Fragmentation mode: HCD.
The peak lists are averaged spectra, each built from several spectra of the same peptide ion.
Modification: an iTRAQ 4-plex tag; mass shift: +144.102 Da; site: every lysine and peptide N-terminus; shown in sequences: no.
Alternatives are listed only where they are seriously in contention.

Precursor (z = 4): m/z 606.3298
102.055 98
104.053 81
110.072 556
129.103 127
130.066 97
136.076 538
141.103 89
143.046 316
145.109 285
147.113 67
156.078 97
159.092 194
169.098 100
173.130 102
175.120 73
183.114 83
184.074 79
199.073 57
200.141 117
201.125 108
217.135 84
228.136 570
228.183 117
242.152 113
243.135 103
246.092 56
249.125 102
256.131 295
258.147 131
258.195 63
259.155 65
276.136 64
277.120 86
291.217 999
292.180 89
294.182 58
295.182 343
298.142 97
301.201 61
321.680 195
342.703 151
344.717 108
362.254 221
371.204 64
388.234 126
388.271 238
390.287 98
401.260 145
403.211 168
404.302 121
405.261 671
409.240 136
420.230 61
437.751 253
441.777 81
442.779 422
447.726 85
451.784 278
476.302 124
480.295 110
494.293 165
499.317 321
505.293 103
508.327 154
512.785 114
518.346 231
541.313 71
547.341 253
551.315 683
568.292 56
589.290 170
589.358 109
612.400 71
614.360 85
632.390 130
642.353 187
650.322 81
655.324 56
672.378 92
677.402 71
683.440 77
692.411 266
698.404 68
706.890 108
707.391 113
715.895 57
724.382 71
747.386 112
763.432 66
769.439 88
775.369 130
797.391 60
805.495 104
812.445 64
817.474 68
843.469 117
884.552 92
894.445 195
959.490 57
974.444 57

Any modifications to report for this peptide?
Yes, the peptide bears oxidation on M14.

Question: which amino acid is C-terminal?
It is lysine (K).

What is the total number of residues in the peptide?
The peptide is 18 residues long.

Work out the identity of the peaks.
291.217,y1 +K
405.261,y2 +N
589.358,b3 +KGD
295.182,b3++
817.474,b5 +ID
409.240,b5++
437.751,b6++ +G
494.293,b7++ +L
551.315,b8++ +N
672.378,b10++ +LE
715.895,b11++ +S
388.234,y2-NH3
706.890,b11-H2O++
763.432,b12-H2O++
102.055,imm(E)
104.053,imm(M)
145.109,whole tag
707.391,b11-H2O++ isotope

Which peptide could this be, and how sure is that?
  KGDIDGLNLESLNM(ox)NVNK - confident, 99%

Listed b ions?
b3, b5, b6, b7, b8, b10 and b11.

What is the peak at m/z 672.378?
m/z 672.378: b10++, the first 10 residues (KGDIDGLNLE), charge 2+.

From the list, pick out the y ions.
y1 and y2.